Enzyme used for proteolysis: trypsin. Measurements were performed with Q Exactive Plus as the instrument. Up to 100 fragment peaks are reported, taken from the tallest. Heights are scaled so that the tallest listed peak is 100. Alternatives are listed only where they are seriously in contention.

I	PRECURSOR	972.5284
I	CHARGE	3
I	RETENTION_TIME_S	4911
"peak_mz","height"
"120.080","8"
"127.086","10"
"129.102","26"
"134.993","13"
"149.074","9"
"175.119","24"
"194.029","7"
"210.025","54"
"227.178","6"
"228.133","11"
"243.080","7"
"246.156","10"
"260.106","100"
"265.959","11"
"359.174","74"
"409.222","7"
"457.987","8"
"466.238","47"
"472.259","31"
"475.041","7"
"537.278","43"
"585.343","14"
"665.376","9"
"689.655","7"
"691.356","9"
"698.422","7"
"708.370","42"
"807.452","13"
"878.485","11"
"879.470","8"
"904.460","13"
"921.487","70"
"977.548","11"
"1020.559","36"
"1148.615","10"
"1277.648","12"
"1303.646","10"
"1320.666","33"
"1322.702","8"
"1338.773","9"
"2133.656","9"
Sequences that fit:
1. MQVILLDKVANLGSLGDQVNVK[+43.0058]AGYAR [fairly confident]
Molecular formula: C127H215N37O39S | Theoretical neutral mass: 2914.5699 Da | Cleavages seen: 17 of 26 | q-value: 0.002 | Precursor neutral mass: 2914.563 Da | Order not shown by the fragments: M1-Q2, D7-L12, G13-L15, G16-D17
Peak labels: 260.106 (b2) | 359.174 (b3) | 921.487 (y8) | 466.238 (y4) | 537.278 (y5) | 708.370 (y6) | 1020.559 (y9) | 1320.666 (y12) | 472.259 (b4) | 175.119 (y1) | 585.343 (b5) | 904.460 (y8-NH3) | 807.452 (y7) | 228.133 (QV internal) | 1148.615 (y10) | 246.156 (y2) | 1303.646 (y12-NH3) | 691.356 (y6-NH3) | 1338.773 (b12) | 698.422 (b6) | 243.080 (b2-NH3) | 409.222 (y3)